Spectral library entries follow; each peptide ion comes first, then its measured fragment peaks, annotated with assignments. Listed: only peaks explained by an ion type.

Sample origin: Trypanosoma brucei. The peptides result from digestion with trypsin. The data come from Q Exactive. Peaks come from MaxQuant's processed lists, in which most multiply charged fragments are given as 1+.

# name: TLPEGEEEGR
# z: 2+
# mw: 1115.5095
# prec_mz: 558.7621
Product m/z | Relative intensity | annotation
:--- | :--- | :---
102.06 | 107 | Imm-E
175.12 | 106 | y1
187.14 | 423 | a2
199.11 | 134 | PE-CO internal
215.14 | 72 | b2
227.10 | 92 | PE internal
232.14 | 40 | y2
284.12 | 25 | PEG internal
361.18 | 33 | y3
490.23 | 29 | y4
676.29 | 339 | y6
805.34 | 253 | y7
884.37 | 31 | y8-H2O
902.39 | 999 | y8
Estimated probability: 99%

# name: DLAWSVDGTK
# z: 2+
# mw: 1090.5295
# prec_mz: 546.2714
Product m/z | Relative intensity | annotation
:--- | :--- | :---
129.10 | 242 | y1-H2O
130.09 | 111 | y1-NH3
147.11 | 179 | y1
159.09 | 180 | Imm-W
201.12 | 999 | a2
229.12 | 471 | b2
272.12 | 68 | VDG internal
300.16 | 96 | b3
305.19 | 150 | y3
420.21 | 132 | y4
519.28 | 94 | y5
606.31 | 460 | y6
792.39 | 382 | y7
863.43 | 391 | y8
Estimated probability: 99%